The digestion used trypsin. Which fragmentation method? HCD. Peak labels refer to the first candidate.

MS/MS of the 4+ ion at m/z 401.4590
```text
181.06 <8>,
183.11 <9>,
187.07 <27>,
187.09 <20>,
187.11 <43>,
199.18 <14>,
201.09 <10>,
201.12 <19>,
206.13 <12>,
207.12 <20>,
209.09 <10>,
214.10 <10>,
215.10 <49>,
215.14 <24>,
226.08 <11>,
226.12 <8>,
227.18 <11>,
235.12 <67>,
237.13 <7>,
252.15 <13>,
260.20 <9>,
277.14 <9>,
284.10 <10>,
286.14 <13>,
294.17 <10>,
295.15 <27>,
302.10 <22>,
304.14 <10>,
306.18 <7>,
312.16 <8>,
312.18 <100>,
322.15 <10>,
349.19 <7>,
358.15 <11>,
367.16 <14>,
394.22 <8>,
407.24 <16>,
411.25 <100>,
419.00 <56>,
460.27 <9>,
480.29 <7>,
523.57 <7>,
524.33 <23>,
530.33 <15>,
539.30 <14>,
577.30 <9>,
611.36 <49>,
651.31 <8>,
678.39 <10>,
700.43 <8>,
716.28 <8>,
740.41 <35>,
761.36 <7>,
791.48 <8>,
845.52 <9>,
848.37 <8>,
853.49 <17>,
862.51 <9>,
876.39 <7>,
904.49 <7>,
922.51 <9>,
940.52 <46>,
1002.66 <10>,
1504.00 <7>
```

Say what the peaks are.
183.11 internal-SI-H2O
201.12 internal-SI
206.13 y3²⁺
207.12 internal-PH-CO
226.12 internal-GAP
235.12 internal-PH
237.13 internal-VH
284.10 b2-NH3
294.17 y2-H2O
295.15 y2-NH3
304.14 internal-PHS-H2O
306.18 y5²⁺
312.18 y2
322.15 internal-PHS
358.15 b3
367.16 b7-NH3²⁺
394.22 y3-NH3
411.25 y3
524.33 y4
539.30 y9²⁺
611.36 y5
651.31 internal-PHSIES
740.41 y6
853.49 y7
922.51 y8-H2O
940.52 y8

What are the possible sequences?
WNGAPHSIESLVHR
Est. probability: 0.99

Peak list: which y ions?
y2, y3, y4, y5, y6, y7, y8 and y9.